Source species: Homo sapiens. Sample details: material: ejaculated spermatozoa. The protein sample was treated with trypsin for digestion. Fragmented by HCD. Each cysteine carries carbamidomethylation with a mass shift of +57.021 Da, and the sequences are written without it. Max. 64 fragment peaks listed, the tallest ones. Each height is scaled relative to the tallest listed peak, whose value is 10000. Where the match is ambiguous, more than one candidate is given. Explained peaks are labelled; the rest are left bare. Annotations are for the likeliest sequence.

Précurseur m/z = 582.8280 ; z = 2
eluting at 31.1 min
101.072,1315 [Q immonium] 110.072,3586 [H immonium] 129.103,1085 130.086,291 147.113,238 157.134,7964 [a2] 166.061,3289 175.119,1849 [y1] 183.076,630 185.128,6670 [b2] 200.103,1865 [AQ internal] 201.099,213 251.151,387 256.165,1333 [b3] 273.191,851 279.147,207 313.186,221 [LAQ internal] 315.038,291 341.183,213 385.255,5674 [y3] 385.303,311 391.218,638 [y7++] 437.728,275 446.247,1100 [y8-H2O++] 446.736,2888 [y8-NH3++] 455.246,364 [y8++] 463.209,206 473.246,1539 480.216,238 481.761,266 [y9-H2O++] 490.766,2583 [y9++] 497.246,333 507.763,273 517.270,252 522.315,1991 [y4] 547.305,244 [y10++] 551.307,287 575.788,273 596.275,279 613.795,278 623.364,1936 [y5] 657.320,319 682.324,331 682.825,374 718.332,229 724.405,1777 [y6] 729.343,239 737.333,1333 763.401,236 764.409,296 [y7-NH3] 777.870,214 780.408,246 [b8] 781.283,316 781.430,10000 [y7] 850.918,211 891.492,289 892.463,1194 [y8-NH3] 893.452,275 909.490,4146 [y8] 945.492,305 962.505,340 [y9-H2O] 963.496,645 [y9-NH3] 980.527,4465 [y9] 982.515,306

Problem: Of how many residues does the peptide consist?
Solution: Number of residues: 11.

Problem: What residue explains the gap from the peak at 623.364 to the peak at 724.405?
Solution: Observed difference: 101.041. Matching residue: threonine (T). Residue mass: 101.048.

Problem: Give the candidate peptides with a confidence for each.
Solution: ALAQGTTHPLR - firm, 99%

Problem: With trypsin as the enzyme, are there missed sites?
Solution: There are none.

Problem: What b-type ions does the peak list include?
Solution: b2, b3 and b8.

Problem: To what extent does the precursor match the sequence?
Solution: The computed m/z is 582.8278; the error is therefore +0.3 ppm.